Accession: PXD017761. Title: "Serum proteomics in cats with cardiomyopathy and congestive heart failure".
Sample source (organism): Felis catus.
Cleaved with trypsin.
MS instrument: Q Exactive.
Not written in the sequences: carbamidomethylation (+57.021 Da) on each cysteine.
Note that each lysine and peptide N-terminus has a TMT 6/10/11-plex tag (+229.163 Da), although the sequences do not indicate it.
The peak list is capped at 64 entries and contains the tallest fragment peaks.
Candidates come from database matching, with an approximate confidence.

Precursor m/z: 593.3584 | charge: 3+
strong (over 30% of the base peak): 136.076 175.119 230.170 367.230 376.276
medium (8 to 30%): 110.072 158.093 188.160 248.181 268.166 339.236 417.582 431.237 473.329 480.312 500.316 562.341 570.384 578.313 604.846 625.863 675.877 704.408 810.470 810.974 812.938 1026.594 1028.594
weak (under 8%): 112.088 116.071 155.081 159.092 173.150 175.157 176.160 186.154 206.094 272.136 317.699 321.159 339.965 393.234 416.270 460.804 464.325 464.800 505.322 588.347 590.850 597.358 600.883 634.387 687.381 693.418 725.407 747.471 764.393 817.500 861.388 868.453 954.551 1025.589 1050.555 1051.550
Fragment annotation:
230.17,intact tag
136.08,immonium Y
376.28,y1+
570.38,y3+
473.33,y2+
604.85,b6++
578.31,b3+
393.23,b1+
693.42,y8++
464.33,y4++
159.09,immonium W
764.39,b4+
600.88,y6++
Best match: YGQWSKPPK
Conf.: 99%
Also possible: n/a
Mods: only the fixed ones
Elemental formula: C76[13C]12H135N16[15N]3O19
Theoretical neutral mass: 1777.0495 Da
Error: +2.2 ppm
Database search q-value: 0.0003
Species: Felis catus
Neutral mass: 1777.053 Da